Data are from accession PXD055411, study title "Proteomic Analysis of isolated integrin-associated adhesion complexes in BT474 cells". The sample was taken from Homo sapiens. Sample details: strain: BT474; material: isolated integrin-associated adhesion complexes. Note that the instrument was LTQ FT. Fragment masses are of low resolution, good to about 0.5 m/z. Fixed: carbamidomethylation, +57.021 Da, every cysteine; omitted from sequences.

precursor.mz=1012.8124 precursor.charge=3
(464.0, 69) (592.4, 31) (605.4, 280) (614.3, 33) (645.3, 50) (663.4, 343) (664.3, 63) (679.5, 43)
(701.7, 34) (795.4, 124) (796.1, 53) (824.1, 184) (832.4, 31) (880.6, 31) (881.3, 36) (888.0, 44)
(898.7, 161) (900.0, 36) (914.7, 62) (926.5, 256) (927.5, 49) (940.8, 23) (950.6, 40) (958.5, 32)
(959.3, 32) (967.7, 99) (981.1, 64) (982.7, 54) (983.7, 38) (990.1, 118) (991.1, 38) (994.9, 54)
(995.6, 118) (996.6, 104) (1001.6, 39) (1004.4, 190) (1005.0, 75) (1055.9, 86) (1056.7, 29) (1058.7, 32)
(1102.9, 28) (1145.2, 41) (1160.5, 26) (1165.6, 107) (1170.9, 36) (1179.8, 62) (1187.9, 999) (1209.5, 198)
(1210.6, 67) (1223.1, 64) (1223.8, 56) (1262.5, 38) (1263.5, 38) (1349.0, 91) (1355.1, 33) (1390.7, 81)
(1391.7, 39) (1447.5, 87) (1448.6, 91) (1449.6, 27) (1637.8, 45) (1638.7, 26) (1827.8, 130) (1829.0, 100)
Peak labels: none
Interpretation: unassigned
Neutral mass: 3035.415 Da